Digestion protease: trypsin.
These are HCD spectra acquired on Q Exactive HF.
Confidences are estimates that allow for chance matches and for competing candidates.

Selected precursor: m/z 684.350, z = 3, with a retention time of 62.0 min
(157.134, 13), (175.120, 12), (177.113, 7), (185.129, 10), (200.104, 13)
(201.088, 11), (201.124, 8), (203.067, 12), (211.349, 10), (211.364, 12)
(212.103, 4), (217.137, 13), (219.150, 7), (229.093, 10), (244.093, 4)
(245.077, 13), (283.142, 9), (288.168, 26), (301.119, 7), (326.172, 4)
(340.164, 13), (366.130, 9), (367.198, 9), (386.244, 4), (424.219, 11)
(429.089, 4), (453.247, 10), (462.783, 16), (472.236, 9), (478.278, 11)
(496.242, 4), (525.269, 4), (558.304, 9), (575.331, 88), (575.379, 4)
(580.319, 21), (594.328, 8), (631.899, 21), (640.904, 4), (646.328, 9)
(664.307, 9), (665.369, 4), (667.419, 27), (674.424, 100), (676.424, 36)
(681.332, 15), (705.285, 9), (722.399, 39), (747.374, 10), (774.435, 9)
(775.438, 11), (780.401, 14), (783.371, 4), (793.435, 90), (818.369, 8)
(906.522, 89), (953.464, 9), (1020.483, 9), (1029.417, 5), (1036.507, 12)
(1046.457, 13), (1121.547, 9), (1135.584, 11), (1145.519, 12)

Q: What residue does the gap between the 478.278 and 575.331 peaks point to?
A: The spacing comes out at 97.053. That corresponds to proline (P), residue mass 97.053.

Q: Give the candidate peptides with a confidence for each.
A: SDYPNQINNVLAFPGVFR - 99%

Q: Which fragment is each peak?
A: 157.13 internal LA-CO; 175.12 y1; 185.13 internal LA; 203.07 b2; 212.10 internal PN; 229.09 internal NN; 288.17 y5(2+); 340.16 internal PNQ; 366.13 b3; 453.25 internal PNQI; 478.28 y4; 558.30 y5-NH3; 575.33 y5; 665.37 y12-NH3(2+); 681.33 internal PNQINN; 705.29 b6; 722.40 y6; 793.44 y7; 818.37 b7; 906.52 y8; 1046.46 b9; 1145.52 b10

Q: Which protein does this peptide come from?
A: Malic enzyme (me, P72661), residues 381 to 398.

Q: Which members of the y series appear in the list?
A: y1, y4, y5, y6, y7 and y8.